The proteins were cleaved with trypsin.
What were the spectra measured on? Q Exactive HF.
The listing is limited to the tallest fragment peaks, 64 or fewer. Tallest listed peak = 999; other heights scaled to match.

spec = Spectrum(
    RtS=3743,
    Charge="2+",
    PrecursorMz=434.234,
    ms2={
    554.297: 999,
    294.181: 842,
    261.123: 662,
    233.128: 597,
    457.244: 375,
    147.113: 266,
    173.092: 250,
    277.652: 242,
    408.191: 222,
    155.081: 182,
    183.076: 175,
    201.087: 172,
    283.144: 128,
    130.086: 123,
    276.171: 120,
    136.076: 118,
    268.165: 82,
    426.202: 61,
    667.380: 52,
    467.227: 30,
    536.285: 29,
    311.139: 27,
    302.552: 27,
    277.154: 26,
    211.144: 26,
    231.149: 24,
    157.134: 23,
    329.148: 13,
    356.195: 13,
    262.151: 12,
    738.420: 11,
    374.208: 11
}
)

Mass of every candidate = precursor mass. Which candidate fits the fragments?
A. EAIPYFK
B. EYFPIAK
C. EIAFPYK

Option A, EAIPYFK.

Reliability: 99%
Fragment matches: 147.113 [y1]; 294.181 [y2]; 457.244 [y3]; 554.297 [y4]; 277.652 [y4++]; 667.380 [y5]; 738.420 [y6]; 201.087 [b2]; 130.086 [y1-NH3]; 276.171 [y2-H2O]; 277.154 [y2-NH3]; 536.285 [y4-H2O]; 183.076 [b2-H2O]; 173.092 [a2]; 211.144 [internal-IP]; 233.128 [internal-PY-CO]; 261.123 [internal-PY]; 283.144 [internal-YF-CO]; 311.139 [internal-YF]; 374.208 [internal-IPY]; 408.191 [internal-PYF]; 136.076 [imm(Y)]